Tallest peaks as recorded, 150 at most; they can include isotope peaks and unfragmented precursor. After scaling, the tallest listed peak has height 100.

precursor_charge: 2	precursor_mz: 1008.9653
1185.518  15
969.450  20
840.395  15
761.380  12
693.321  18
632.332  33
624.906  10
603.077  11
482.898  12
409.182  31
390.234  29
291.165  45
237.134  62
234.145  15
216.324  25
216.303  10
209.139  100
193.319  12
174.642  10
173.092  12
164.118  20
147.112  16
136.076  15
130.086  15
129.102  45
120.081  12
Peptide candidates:
* HVGDLGNFETDAEGNAVGSK	0.99
Elemental formula: C84H129N25O33
Monoisotopic mass: 2015.9185 Da
Intensity explained: 78%
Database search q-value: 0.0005
Measured neutral mass: 2015.916 Da
What each peak is: immonium F 120.081; y1-H2O 129.102; y1-NH3 130.086; y1 147.112; a2 209.139; y2 234.145; b2 237.134; y3 291.165; y4 390.234; b4 409.182; y7 632.332; b7 693.321; y8 761.380; b8 840.395; b9 969.450; b11 1185.518

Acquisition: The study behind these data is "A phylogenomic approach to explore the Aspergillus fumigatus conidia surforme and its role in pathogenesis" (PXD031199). Experimental condition: material: conidial surface peptides (trypsin shaving); medium: potato dextrose agar. Digestion enzyme: trypsin. Measurements were performed with Q Exactive HF as the instrument.